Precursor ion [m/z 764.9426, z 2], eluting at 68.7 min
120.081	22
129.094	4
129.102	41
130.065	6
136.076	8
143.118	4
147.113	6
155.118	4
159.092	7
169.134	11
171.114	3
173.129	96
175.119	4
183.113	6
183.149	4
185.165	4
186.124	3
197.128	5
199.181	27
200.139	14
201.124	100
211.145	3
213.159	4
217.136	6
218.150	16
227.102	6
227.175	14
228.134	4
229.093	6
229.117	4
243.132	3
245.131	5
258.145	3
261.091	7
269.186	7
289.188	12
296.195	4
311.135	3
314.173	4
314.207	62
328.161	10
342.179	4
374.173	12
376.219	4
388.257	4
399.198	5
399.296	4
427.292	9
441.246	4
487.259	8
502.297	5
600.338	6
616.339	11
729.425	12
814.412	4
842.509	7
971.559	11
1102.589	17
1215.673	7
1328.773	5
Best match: TVLIMELINNVAKA
Reliability: very strong
Alternative assignments: none close
Formula: C68H121N17O20S
Calculated monoisotopic mass: 1527.8695 Da
Mass error: +0.8 ppm
Bonds covered: 11 of 13
Precursor neutral mass: 1527.871 Da
Peaks accounted for:
218.150: y(2)
289.188: y(3)
388.257: y(4)
502.297: y(5)
616.339: y(6)
729.425: y(7)
842.509: y(8)
971.559: y(9)
1102.589: y(10)
1215.673: y(11)
1328.773: y(12)
201.124: b(2)
314.207: b(3)
427.292: b(4)
200.139: y(2)-H2O
183.113: b(2)-H2O
296.195: b(3)-H2O
173.129: a(2)
399.296: a(4)
143.118: VA-CO internal
171.114: VA internal
185.165: VL-CO internal
199.181: LI-CO internal
213.159: VL internal
217.136: IM-CO internal
227.175: LI internal
228.134: IN internal
229.093: NN internal
243.132: EL internal
245.131: IM internal
261.091: ME internal
328.161: NNV internal
342.179: INN internal
374.173: IME internal
399.198: NNVA internal
441.246: INNV internal
487.259: LIME internal

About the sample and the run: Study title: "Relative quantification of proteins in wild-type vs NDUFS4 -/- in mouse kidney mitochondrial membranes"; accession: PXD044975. Species: Mus musculus. Experimental condition: material: kidney mitochondrial membranes; genotype: wild type; health: healthy; time: age 4-5 weeks. The digest was prepared with trypsin. The peptide ions were fragmented by HCD; the mass spectrometer was Q Exactive HF.